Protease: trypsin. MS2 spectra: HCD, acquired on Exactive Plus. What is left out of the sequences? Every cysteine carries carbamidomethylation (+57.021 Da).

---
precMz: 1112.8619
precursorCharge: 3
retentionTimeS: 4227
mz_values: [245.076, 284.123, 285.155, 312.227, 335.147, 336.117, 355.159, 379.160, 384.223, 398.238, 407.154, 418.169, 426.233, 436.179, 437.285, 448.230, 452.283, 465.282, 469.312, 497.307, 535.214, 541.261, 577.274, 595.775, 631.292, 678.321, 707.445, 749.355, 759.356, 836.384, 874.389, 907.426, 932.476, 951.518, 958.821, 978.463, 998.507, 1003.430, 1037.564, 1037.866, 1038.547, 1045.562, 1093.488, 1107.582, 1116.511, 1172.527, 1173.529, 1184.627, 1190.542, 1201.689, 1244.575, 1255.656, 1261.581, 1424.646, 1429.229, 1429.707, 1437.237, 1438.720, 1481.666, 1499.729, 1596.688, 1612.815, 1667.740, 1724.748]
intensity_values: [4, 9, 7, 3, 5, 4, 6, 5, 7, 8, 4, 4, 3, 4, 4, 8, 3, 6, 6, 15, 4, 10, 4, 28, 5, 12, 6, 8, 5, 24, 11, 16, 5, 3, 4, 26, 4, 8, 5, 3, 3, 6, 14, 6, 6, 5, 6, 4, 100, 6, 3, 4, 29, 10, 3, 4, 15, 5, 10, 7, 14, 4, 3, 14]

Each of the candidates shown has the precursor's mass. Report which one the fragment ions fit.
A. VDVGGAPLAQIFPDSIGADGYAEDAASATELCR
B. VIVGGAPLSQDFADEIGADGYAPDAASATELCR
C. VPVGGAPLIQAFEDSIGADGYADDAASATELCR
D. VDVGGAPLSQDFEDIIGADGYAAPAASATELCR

Choice B (VIVGGAPLSQDFADEIGADGYAPDAASATELCR). Looking at matched b and y ions, we get 9 for A, 26 for B, 9 for C and 8 for D.

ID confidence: 99%
Marked peaks: 245.076 (int(DE)), 284.123 (int(APD)), 285.155 (int(VGGA)), 312.227 (b3), 335.147 (y2), 336.117 (int(DGY)), 355.159 (int(APDA)), 407.154 (int(ADGY)), 426.233 (int(PLSQ)), 448.230 (y3), 469.312 (a6), 497.307 (b6), 541.261 (int(PLSQD)), 577.274 (y4), 595.775 (y11^2+), 631.292 (y12^2+), 678.321 (y5), 707.445 (b8), 749.355 (y6), 836.384 (y7), 907.426 (y8), 978.463 (y9), 1037.564 (b11), 1093.488 (y10), 1172.527 (y11-18), 1173.529 (y11-18 isotope), 1184.627 (b12), 1190.542 (y11), 1255.656 (b13), 1261.581 (y12), 1424.646 (y13), 1481.666 (y14), 1499.729 (b15), 1596.688 (y15), 1612.815 (b16), 1667.740 (y16), 1724.748 (y17)